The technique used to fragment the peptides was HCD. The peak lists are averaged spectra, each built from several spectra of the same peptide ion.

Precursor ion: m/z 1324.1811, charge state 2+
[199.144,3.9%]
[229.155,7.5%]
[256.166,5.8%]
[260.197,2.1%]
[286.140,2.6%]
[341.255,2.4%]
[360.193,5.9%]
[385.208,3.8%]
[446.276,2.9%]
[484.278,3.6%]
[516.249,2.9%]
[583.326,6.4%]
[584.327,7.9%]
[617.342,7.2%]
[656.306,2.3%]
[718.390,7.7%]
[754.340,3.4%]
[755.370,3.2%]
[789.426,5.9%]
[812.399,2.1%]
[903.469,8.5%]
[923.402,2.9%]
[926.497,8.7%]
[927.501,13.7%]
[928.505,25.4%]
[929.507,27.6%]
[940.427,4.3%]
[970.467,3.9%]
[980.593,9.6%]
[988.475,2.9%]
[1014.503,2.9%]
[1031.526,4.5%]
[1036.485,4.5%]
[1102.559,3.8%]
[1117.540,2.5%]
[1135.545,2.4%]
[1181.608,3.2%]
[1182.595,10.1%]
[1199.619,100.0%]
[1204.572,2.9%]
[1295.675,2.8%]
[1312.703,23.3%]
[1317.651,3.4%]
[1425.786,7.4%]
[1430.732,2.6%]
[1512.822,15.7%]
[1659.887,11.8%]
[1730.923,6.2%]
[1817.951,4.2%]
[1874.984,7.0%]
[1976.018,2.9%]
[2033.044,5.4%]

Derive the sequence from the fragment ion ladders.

The precursor at m/z 1324.1811 with charge 2+ has a neutral mass of 2646.348 Da.

y ladder, starting at 19.018 for water plus a proton, read from the C-terminus:
y2 260.197: +241.179 = a mass that would fit K + L/I
y3 446.276: +186.079 = W
y5 617.342: +171.066 = a mass that would fit G + N
y6 718.390: +101.048 = T
y7 789.426: +71.036 = A
y8 903.469: +114.043 = N
y9 1031.526: +128.057 = Q
y10 1102.559: +71.033 = A
y11 1199.619: +97.060 = P
y12 1312.703: +113.084 = L/I
y13 1425.786: +113.083 = L/I
y14 1512.822: +87.036 = S
y15 1659.887: +147.065 = F
y16 1730.923: +71.036 = A
y17 1817.951: +87.028 = S
y18 1874.984: +57.033 = G
y19 1976.018: +101.034 = T
y20 2033.044: +57.026 = G
Going from the last y ion to the whole peptide (MH+): 614.31 = a gap that this step does not resolve

Start at 1.007 (a proton) and follow the b series from the N-terminus:
b2 199.144: +198.137 = a mass that would fit V + V
b3 256.166: +57.022 = G
b5 484.278: +228.112 = a mass that would fit D + L/I, or E + V, or M + P
b(n) 988.475: +504.197 = a gap that this step does not resolve
b(n) 1135.545: +147.070 = F

Joining the ladders at b 484.278 and y 2033.044: 131.04 = M

That gives [gap 198.137]G[gap 228.112]MGTGSAFSLLPAQNAT[gap 171.066]W[gap 241.179]; these steps do not settle the rest. Each L may be isoleucine.

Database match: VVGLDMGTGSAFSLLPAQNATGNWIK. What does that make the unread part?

Gap 198.137 -> VV (198.137)
Gap 228.112 -> LD (228.111)
Gap 171.066 -> GN (171.064)
Gap 241.179 -> IK (241.179)
Whole peptide: calculated 2646.348 Da, measured 2646.348.

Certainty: high
Peak assignments: 199.14 b2, 256.17 b3, 260.20 y2, 286.14 int(GLD), 385.21 int(VGLD), 446.28 y3, 484.28 b5, 617.34 y5, 718.39 y6, 755.37 b8-H2O, 789.43 y7, 812.40 b9-H2O, 903.47 y8, 970.47 b11-H2O, 988.48 b11, 1014.50 y9-NH3, 1031.53 y9, 1102.56 y10, 1117.54 b12-H2O, 1135.55 b12, 1181.61 y11-H2O, 1182.60 y11-NH3, 1199.62 y11, 1204.57 b13-H2O, 1295.68 y12-NH3, 1312.70 y12, 1317.65 b14-H2O, 1425.79 y13, 1430.73 b15-H2O, 1512.82 y14, 1659.89 y15, 1730.92 y16, 1817.95 y17, 1874.98 y18, 1976.02 y19, 2033.04 y20